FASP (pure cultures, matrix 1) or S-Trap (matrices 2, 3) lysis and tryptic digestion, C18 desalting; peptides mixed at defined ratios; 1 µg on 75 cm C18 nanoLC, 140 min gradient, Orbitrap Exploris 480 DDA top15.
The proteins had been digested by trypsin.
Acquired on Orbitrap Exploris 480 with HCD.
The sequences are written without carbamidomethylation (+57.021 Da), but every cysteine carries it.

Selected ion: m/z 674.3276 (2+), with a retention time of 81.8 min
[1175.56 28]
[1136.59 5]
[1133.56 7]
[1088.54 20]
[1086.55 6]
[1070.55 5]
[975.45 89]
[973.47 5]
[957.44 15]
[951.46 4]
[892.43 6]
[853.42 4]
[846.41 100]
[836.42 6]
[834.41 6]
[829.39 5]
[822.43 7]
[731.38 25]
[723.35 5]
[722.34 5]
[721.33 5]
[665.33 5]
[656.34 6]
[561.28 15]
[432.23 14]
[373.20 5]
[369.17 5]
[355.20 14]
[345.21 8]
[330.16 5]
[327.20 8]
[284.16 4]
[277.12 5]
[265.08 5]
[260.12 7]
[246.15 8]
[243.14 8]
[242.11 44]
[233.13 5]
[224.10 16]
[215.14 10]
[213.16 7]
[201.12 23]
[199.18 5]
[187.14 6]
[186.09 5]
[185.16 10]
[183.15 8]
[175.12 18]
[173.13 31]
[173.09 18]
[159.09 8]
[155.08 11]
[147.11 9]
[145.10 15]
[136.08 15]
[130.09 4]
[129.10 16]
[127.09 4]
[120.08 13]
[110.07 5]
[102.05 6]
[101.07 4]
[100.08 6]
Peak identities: {"102.05": "imm E", "145.10": "a2", "155.08": "b2-18", "159.09": "imm W", "173.09": "b2", "173.13": "internal SL-28", "175.12": "y1", "201.12": "internal SL", "242.11": "b3-18", "246.15": "y2", "260.12": "b3", "345.21": "a4", "355.20": "b4-18", "373.20": "b4", "432.23": "y3", "561.28": "y4", "656.34": "y5-18", "665.33": "precursor-18^2+", "731.38": "y6", "829.39": "y7-17", "846.41": "y7", "957.44": "y8-18", "975.45": "y8", "1088.54": "y9", "1175.56": "y10"}
Sequence: ATSLEDGIEWAR [secure, 99%]
Mass error: -4.4 ppm
Intensity explained: 67%
Bond coverage: 9 of 11
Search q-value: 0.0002
Observed mass: 1346.641 Da